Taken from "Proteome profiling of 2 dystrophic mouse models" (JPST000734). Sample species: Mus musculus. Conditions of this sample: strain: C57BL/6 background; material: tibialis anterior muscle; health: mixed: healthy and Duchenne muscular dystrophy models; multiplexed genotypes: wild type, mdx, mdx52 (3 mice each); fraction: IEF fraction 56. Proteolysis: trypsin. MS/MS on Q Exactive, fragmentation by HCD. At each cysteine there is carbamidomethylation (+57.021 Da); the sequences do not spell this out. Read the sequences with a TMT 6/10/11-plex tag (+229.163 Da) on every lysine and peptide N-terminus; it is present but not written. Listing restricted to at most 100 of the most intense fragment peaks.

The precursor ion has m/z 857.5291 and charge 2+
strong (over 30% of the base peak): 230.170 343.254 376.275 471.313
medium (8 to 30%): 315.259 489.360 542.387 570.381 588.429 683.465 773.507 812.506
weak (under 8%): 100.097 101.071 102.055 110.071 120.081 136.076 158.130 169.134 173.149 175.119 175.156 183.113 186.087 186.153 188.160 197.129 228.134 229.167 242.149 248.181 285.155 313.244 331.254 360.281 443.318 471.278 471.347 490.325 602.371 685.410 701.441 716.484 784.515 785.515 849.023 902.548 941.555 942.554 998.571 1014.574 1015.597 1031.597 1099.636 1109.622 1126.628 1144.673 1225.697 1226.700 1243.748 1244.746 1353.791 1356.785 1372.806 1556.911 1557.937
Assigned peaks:
376.28: y1
489.36: y2
588.43: y3
716.48: y4
773.51: y5
902.55: y6
1031.60: y7
1144.67: y8
1243.75: y9
343.25: b1
471.31: b2
570.38: b3
683.47: b4
812.51: b5
941.56: b6
998.57: b7
1126.63: b8
1225.70: b9
471.35: y2-H2O
1014.57: y7-NH3
1353.79: y10-H2O
315.26: a1
443.32: a2
542.39: a3
784.52: a5
849.02: precursor-NH3(2+)
186.09: internal-GQ
228.13: internal-QV
285.16: internal-GQV
101.07: Imm-Q
102.06: Imm-E
230.17: whole tag
1226.70: b9+i
1244.75: y9+i
Potential peptides:
1. LQVLEEGQVLK, probability 99%
Modifications: only the fixed ones
Molecular formula: C72[13C]8H138N16[15N]2O22
Monoisotopic mass: 1713.0442 Da
Error: -0.3 ppm
Matched intensity: 81%
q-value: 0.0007
Protein: Hemicentin-2 (Hmcn2, A2AJ76)
Residues: 2926-2936